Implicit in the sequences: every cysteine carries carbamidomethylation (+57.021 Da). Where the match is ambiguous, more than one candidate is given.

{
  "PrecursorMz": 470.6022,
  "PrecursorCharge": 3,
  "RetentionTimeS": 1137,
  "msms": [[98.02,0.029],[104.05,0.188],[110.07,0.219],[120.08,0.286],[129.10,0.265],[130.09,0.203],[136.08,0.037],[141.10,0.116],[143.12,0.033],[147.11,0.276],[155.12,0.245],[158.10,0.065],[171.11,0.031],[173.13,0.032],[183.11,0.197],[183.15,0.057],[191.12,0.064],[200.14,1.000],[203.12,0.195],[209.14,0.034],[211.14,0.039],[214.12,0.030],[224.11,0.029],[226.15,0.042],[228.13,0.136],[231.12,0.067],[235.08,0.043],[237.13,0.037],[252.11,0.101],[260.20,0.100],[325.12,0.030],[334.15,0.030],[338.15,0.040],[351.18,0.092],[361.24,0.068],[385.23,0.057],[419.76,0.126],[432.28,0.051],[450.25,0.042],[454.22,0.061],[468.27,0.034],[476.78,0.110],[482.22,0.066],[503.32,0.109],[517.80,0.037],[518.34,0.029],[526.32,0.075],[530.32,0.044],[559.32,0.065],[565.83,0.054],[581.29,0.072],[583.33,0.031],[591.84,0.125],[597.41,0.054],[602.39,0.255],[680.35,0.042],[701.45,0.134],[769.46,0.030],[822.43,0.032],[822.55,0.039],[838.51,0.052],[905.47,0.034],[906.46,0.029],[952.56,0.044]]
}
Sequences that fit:
  NIMVNHVVAATLK [0.99]
PTMs: none | Precursor mass error: -0.9 ppm | Explained intensity: 69% | Backbone bonds with an ion: 11 of 12 | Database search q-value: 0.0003 | Protein match: Methyl-coenzyme M reductase I subunit beta (mcrB, O27236) | Protein positions: 194-206
Assigned peaks:
200.14	a2
147.11	y1
129.10	y1-H2O
602.39	y6
110.07	imm(H)
130.09	y1-NH3
203.12	internal-MV-CO
104.05	imm(M)
228.13	b2
701.45	y7
419.76	y8^2
591.84	y11^2
476.78	y9^2
503.32	y5
252.11	internal-NH
260.20	y2
351.18	internal-VNH
526.32	y10^2
361.24	y3
231.12	internal-MV
482.22	internal-MVNH
838.51	y8
432.28	y4
952.56	y9
450.25	internal-VNHV
517.80	y10-NH3^2
237.13	internal-HV
209.14	internal-HV-CO
468.27	y9-NH3^2
143.12	internal-VA-CO
171.11	internal-VA
583.33	y11-NH3^2
214.12	internal-VN
224.11	internal-NH-CO

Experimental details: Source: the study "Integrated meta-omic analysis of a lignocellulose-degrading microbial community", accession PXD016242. Sample conditions: organism: SEM1b microbial consortium (Ruminiclostridium thermocellum, Coprothermobacter proteolyticus, Methanothermobacter thermautotrophicus and others); material: cells from culture; medium: spruce cellulose medium; time: 13 h. Proteolysis was carried out with trypsin. The peptide ions were fragmented by HCD; the mass spectrometer was Q Exactive.